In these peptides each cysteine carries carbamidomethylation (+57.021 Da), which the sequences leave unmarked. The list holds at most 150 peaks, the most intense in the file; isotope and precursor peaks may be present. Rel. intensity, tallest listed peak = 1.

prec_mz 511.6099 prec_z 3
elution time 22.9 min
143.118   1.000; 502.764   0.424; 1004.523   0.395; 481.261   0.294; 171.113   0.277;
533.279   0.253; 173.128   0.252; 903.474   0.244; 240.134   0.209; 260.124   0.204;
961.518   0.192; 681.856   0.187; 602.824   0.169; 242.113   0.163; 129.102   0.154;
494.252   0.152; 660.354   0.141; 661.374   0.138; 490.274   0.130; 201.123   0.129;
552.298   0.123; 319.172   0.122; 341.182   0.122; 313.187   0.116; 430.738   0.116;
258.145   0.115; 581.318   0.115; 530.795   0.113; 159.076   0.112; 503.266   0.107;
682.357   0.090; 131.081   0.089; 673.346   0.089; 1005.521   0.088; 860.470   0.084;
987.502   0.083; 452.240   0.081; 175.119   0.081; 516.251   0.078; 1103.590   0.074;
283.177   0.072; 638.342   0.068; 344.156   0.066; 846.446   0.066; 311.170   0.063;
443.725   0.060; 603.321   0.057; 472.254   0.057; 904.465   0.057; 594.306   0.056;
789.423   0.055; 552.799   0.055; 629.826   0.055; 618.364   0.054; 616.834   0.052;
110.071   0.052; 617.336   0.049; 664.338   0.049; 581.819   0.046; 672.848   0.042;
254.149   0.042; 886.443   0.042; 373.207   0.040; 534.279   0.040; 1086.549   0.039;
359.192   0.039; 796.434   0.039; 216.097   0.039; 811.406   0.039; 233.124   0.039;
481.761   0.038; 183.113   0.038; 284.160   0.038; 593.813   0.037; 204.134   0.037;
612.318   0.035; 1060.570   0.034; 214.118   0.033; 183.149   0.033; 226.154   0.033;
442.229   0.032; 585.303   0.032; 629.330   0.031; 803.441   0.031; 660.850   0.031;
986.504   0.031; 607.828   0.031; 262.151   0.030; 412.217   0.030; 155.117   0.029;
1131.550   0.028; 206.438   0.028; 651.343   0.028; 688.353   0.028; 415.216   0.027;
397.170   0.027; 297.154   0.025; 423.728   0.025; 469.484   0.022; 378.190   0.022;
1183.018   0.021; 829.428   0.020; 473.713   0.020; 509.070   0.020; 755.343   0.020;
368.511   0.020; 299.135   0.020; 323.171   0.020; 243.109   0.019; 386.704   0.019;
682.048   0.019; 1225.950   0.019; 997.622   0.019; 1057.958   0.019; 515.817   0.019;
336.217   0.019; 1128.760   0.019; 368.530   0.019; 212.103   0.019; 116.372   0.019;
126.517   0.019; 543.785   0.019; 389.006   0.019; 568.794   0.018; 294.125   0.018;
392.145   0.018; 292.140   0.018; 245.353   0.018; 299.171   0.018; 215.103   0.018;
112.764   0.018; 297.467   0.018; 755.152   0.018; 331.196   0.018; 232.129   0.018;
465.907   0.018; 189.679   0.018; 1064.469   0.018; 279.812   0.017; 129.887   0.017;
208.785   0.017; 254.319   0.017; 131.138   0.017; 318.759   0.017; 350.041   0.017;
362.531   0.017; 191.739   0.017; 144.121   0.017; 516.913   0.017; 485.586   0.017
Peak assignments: {"175.119": "y1 +R", "262.151": "y2 +S", "319.172": "y3 +G", "533.279": "y5 +GR(cit)", "661.374": "y6 +K", "846.446": "y8 +GQ", "423.728": "y8^2", "903.474": "y9 +G", "452.240": "y9^2", "1004.523": "y10 +T", "502.764": "y10^2", "1103.590": "y11 +V", "552.298": "y11^2", "602.824": "y12^2 +T", "638.342": "y13^2 +A", "681.856": "y14^2 +S", "171.113": "b2 +GL", "258.145": "b3 +S", "607.828": "b13^2", "516.251": "y5-NH3", "386.704": "y7-NH3^2", "829.428": "y8-NH3", "415.216": "y8-NH3^2", "886.443": "y9-NH3", "443.725": "y9-NH3^2", "986.504": "y10-H2O", "987.502": "y10-NH3", "494.252": "y10-NH3^2", "543.785": "y11-NH3^2", "593.813": "y12-H2O^2", "594.306": "y12-NH3^2", "629.330": "y13-H2O^2", "629.826": "y13-NH3^2", "672.848": "y14-H2O^2", "673.346": "y14-NH3^2", "240.134": "b3-H2O", "311.170": "b4-H2O", "412.217": "b5-H2O", "143.118": "a2", "131.081": "int SA-CO", "159.076": "int SA", "173.128": "int LS-CO", "183.113": "int LS-H2O", "201.123": "int LS", "216.097": "int TGG", "242.113": "int SAT-H2O", "243.109": "int GGQ", "260.124": "int SAT", "344.156": "int TGGQ", "359.192": "int SATV", "373.207": "int LSAT", "144.121": "a2+i", "503.266": "y10^2+i", "534.279": "y5+i", "552.799": "y11^2+i", "603.321": "y12^2+i", "682.357": "y14^2+i", "1005.521": "y10+i"}
Suggested sequence: GLSATVTGGQKGR(cit)GSR - 75%; or GLSATVTGGQ(deam)KGRGSR - 25%
The site of the modification is ambiguous.
From protein: Myelin proteolipid protein (PLP1, P60201) | Position in protein: 112-127 | Species: Homo sapiens

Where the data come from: Source species: Homo sapiens. The sample: clinical group: histologically normal; time: adult; material: spinal cord; extract: basic reversed-phase peptide fractionation; method: basic reversed-phase fractionation, LTQ Orbitrap Elite; fraction: 02. The peptides result from digestion with trypsin. Fragmentation type: HCD.